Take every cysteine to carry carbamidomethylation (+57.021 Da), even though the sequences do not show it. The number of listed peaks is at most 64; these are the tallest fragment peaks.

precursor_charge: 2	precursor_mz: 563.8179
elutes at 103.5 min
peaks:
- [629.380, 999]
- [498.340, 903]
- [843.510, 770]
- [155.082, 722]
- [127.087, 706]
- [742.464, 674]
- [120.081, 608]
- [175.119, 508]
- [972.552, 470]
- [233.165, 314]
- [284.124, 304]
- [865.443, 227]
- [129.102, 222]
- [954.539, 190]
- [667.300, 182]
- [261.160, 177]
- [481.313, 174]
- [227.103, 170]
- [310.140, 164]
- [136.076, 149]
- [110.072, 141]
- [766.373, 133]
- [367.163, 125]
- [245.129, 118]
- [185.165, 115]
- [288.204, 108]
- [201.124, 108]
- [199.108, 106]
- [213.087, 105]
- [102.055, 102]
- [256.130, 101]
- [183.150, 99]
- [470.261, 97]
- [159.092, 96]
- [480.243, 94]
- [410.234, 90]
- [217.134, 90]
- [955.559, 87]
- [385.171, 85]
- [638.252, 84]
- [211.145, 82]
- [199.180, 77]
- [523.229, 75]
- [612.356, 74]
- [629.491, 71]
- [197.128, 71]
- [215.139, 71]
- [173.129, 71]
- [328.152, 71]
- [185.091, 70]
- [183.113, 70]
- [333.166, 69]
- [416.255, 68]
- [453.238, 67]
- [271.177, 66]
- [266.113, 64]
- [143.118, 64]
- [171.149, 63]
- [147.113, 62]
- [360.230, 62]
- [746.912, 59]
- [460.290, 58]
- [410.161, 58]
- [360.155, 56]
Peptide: GPETLMPLIR, probability 0.99
Order not shown by the fragments: G1-P2, P7-L8
Peak identities: 102.055 = E immonium, 127.087 = a2, 155.082 = b2, 175.119 = y1, 183.150 = int PL-CO, 197.128 = int TL-H2O, 199.108 = int PE-CO, 211.145 = int PL, 215.139 = int TL, 217.134 = int LM-CO, 227.103 = int PE, 245.129 = int LM, 256.130 = a3, 266.113 = b3-H2O, 271.177 = y2-NH3, 284.124 = b3, 288.204 = y2, 310.140 = int PET-H2O, 328.152 = int PET, 367.163 = b4-H2O, 385.171 = b4, 480.243 = b5-H2O, 481.313 = y4-NH3, 498.340 = y4, 612.356 = y5-NH3, 629.380 = y5, 742.464 = y6, 843.510 = y7, 954.539 = y8-H2O, 972.552 = y8

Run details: The sample was taken from Dreissena rostriformis bugensis. Conditions of this sample: material: digestive gland. enzyme=trypsin. MS/MS acquired on Q Exactive HF-X.